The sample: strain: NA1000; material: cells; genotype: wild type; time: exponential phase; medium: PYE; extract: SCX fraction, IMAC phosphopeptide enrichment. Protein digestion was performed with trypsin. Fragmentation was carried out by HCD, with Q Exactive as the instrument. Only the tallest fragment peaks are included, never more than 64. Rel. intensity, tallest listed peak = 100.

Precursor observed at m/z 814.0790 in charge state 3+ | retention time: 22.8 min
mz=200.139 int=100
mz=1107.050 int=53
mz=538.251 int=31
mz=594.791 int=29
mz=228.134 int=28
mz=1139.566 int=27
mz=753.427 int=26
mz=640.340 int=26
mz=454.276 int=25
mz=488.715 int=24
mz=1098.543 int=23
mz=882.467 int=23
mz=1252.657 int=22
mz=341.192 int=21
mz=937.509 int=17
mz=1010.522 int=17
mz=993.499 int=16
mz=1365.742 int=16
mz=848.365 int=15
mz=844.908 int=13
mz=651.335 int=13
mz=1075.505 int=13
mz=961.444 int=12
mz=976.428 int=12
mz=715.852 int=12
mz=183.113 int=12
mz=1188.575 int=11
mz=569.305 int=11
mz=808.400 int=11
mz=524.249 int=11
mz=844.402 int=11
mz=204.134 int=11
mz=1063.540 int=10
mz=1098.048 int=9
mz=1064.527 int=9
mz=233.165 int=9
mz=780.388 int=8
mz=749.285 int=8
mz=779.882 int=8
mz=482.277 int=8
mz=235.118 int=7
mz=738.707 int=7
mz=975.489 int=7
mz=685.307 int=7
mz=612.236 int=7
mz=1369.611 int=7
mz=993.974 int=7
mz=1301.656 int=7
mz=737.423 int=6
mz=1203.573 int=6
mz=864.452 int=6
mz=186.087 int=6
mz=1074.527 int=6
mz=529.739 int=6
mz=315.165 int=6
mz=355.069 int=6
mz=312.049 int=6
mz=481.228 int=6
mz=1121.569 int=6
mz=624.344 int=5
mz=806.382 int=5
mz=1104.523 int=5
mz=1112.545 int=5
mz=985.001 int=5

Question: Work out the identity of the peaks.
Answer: 204.134 -> y2+ | 341.192 -> y3+ | 454.276 -> y4+ | 569.305 -> y5+ | 640.340 -> y6+ | 753.427 -> y7+ | 882.467 -> y8+ | 1010.522 -> y9+ | 1139.566 -> y10+ | 1252.657 -> y11+ | 1365.742 -> y12+ | 1063.540 -> y19++ | 1107.050 -> y20++ | 228.134 -> b2+ | 315.165 -> b3+ | 976.428 -> b9+ | 488.715 -> b9++ | 1075.505 -> b10+ | 538.251 -> b10++ | 1188.575 -> b11+ | 594.791 -> b11++ | 1301.656 -> b12+ | 651.335 -> b12++ | 715.852 -> b13++ | 779.882 -> b14++ | 844.402 -> b15++ | 993.974 -> b18++ | 864.452 -> y8-H2O+ | 993.499 -> y9-NH3+ | 1121.569 -> y10-H2O+ | 975.489 -> y17-H2O++ | 1098.048 -> y20-H2O++ | 1098.543 -> y20-NH3++ | 529.739 -> b10-NH3++ | 200.139 -> a2+ | 808.400 -> prec-NH3+++ | 780.388 -> b14++ isotope | 844.908 -> b15++ isotope

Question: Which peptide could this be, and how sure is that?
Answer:
1. NISGTNHDHVLLEQELADLHGK, probability 99%

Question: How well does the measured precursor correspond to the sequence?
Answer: Error +0.4 ppm vs. calculated m/z 814.0787.